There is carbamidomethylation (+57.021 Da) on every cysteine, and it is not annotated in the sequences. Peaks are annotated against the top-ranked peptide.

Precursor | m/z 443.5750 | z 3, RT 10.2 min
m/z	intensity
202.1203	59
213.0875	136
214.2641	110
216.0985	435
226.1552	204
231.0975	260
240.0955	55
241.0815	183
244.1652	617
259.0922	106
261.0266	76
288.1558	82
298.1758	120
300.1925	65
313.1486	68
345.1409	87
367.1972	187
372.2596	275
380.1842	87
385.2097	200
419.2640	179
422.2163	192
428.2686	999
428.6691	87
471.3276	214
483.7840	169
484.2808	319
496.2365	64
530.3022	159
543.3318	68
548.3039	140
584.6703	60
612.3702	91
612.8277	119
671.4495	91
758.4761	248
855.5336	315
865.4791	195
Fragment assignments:
244.1652: y2
372.2596: y3
471.3276: y4
671.4495: y5
758.4761: y6
855.5336: y7
428.2686: y7(2+)
216.0985: b2
345.1409: b3
226.1552: y2-H2O
419.2640: y7-H2O(2+)
483.7840: y8-H2O(2+)
484.2808: y8-NH3(2+)
548.3039: y9-H2O(2+)
612.8277: y10-NH3(2+)
231.0975: int. EE-CO
241.0815: int. EE-H2O
259.0922: int. EE
288.1558: int. SK[+72.0211]
300.1925: int. K[+72.0211]V
367.1972: int. PSK[+72.0211]-H2O
385.2097: int. PSK[+72.0211]
612.3702: int. PSK[+72.0211]VK
Putative peptide: SQEEPSK[+72.0211]VKPK
Confidence: good
PTMs: lactylation on K7
Chemical formula: C57H97N15O21
Monoisotopic mass: 1327.6983 Da
Bonds covered: 8 of 10
Protein: Integrator complex subunit 10 (INTS10, Q9NVR2)
Protein positions: 533-543
Taxon: Homo sapiens
Measured neutral mass: 1327.703 Da
Residues whose order the peaks leave open: S1-Q2, P10-K11

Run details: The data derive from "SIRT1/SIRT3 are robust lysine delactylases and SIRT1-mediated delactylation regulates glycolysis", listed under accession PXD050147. The material is from Homo sapiens. Sample conditions: strain: HepG2; material: cells; health: hepatoblastoma; genotype: SIRT1 knockout; extract: lysine lactylation peptide enrichment (pan anti-Kla). Digestion of the proteins employed trypsin. Setup: Q Exactive HF, HCD.